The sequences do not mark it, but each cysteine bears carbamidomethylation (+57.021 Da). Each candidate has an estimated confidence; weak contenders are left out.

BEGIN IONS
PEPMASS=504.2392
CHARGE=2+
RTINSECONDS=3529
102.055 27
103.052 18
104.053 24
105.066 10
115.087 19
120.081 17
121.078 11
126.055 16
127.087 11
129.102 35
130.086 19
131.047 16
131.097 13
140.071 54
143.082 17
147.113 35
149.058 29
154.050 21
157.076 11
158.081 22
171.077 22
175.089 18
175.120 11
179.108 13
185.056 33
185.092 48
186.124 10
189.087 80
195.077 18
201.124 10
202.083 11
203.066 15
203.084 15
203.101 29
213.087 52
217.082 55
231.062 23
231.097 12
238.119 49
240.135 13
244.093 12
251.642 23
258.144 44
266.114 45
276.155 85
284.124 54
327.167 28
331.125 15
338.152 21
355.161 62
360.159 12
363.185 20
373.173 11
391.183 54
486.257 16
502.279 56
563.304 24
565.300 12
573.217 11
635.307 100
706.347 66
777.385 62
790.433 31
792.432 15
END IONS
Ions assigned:
* 147.113 = y(1)
* 276.155 = y(2)
* 391.183 = y(3)
* 635.307 = y(5)
* 706.347 = y(6)
* 777.385 = y(7)
* 231.097 = b(2)
* 373.173 = b(4)
* 129.102 = y(1)-H2O
* 130.086 = y(1)-NH3
* 258.144 = y(2)-H2O
* 486.257 = y(4)-H2O
* 213.087 = b(2)-H2O
* 284.124 = b(3)-H2O
* 355.161 = b(4)-H2O
* 102.055 = a(1)
* 203.101 = a(2)
* 115.087 = int. AA-CO
* 143.082 = int. AA
* 175.089 = int. AM-CO
* 203.084 = int. AM
* 360.159 = int. MLD
* 104.053 = imm M
Proposed peptide: ETAAMLDEK
Assignment confidence: firm
Not ruled out: none close
Monoisotopic mass: 1006.4641 Da
Mass error: -0.3 ppm
Matched intensity: 47%
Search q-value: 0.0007
Measured neutral mass: 1006.464 Da
Stretches of unproven order: E1-T2, M5-L6

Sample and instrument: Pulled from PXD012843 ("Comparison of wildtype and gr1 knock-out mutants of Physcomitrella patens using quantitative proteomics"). Species sampled: Physcomitrium patens. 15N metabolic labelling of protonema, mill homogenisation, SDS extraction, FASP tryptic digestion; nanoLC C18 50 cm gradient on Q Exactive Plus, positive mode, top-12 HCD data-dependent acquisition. The sample: material: protonema; treatment: low light; mixed genotypes: wild type background (plastid roGFP2 sensor line) and gr1 knockout. Proteolysis: trypsin. Fragmentation method: HCD.